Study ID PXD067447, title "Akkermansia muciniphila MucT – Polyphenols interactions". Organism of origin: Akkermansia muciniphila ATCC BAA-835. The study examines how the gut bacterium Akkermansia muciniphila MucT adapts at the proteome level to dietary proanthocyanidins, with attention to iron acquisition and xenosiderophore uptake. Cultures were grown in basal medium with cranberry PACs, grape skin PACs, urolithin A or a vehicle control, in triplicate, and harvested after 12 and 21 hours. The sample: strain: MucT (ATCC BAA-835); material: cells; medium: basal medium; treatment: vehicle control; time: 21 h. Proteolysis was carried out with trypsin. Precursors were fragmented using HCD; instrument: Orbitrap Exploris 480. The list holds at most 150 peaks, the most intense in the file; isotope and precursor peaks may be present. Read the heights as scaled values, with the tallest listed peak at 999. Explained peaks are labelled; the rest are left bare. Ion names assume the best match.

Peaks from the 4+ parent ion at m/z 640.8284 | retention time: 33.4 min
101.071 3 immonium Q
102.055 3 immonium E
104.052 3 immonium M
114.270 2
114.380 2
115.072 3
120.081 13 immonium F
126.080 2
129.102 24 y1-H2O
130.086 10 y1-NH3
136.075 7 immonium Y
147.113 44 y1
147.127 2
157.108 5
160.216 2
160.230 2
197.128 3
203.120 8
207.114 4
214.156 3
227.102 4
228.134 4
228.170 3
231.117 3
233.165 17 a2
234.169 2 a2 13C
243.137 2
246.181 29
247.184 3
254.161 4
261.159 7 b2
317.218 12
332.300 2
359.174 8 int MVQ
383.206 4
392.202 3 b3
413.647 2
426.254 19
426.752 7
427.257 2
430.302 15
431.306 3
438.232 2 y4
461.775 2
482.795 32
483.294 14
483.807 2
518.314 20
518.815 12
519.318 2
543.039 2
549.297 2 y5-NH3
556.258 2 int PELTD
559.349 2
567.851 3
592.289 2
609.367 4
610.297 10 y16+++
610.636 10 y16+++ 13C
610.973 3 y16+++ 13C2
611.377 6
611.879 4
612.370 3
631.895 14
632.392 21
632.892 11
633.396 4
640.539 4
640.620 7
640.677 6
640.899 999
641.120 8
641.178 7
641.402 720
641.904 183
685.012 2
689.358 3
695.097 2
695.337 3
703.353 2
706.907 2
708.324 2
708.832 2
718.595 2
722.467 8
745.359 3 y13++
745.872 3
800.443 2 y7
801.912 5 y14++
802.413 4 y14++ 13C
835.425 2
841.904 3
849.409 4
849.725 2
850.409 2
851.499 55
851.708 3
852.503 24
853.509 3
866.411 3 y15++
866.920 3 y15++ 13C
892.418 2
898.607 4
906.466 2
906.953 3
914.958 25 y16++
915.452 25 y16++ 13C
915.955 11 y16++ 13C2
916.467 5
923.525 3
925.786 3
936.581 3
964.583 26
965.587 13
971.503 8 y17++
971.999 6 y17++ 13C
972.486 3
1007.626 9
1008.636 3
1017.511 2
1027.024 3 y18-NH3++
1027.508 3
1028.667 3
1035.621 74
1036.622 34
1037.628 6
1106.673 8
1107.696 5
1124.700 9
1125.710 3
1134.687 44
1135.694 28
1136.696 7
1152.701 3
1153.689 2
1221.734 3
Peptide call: FIMVQLPELTDEKSEAYKAGYK (0.90)
PTMs: none
Calculated monoisotopic mass: 2559.2931 Da
Precursor error: -3.3 ppm
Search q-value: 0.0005
Protein: site-specific DNA-methyltransferase (adenine-specific) (Amuc_1521, B2ULF5)
Taxon: Akkermansia muciniphila
Neutral mass: 2559.284 Da
Stretches of unproven order: F1-I2, V4-Q5, T10-E15, A16-K18, A19-Y21
Probable second peptide in the scan: RPELLLELAVK, charge 2, m/z 640.90; its peaks: 246.181 (y2), 254.161 (b2), 317.218 (y3), 383.206 (b3), 430.302 (y4), 609.367 (b5), 851.499 (b7), 964.583 (b8), 1035.621 (b9), 1134.687 (b10)